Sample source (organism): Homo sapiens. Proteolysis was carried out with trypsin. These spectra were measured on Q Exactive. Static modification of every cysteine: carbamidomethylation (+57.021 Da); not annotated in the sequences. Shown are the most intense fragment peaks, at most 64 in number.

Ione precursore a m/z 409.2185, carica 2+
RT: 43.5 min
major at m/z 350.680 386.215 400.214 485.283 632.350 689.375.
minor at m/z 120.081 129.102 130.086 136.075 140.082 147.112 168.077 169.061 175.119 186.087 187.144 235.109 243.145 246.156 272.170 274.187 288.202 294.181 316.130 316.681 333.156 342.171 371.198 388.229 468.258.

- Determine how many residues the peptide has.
  7 amino acid residues.

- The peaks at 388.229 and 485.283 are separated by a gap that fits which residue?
  The observed gap, 97.054, agrees with the residue mass of proline (P), 97.053.

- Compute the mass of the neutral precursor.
  From (m/z − 1.00728) × 2 we get 816.422 Da.

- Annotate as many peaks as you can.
  485.283 y4; 632.350 y5; 689.375 y6; 350.680 b6++; 400.214 precursor-H2O++; 388.229 y3; 120.081 immonium F; 243.145 y4++; 468.258 y4-NH3; 168.077 b2-H2O; 316.130 b3-NH3; 333.156 b3; 186.087 b2; 342.171 b6-NH3++; 274.187 y2; 316.681 y5++; 169.061 b2-NH3

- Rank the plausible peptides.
  QGFPNRV, high

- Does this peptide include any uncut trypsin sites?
  1 altogether: after R6.

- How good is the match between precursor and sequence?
  That is an error of -2.2 ppm, since the calculated m/z is 409.2194.

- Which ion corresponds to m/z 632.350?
  The ion at m/z 632.350 is y5, corresponding to the last 5 residues (FPNRV), charge 1+.

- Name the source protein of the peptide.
  Myosin-9 (MYH9, P35579), residues 706 to 712.